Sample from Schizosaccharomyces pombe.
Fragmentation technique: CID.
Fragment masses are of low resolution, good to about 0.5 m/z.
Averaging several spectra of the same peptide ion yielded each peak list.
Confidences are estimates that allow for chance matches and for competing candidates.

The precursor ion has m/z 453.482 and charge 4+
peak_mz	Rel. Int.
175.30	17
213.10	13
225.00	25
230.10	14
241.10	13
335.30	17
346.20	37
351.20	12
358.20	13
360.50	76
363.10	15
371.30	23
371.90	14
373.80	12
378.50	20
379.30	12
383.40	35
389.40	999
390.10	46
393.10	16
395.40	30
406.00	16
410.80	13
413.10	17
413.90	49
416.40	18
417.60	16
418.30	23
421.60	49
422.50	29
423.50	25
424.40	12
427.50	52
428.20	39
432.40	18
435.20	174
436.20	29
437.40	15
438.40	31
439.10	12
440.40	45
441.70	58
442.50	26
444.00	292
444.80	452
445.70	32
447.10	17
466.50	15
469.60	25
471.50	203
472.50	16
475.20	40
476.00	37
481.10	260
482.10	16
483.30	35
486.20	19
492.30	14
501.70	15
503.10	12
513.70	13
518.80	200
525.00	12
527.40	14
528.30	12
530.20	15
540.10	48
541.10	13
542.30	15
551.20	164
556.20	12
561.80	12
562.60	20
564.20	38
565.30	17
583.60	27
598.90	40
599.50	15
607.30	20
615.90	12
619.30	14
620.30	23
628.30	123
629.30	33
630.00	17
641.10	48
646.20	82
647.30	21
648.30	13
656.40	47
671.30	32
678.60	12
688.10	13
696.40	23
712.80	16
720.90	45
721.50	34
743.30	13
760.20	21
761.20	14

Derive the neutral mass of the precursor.
Computed: 1809.899 Da. Method: (m/z − 1.00728) × 4.

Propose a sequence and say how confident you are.
C(+57.02)PIC(+57.02)DSHVRPTTLVR, 0.99

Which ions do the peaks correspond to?
371.30 -> b3; 389.40 -> y10+++; 471.50 -> y8++; 481.10 -> y12+++; 518.80 -> y13+++; 551.20 -> y14+++; 628.30 -> b5-H2O; 629.30 -> b5-H2O isotope; 646.20 -> b5; 647.30 -> b5 isotope; 720.90 -> y12++

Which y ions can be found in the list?
y8, y10, y12, y13 and y14.

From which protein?
Pre-mRNA-splicing factor ini1 (ini1, Q9UTB8), residues 30 to 44.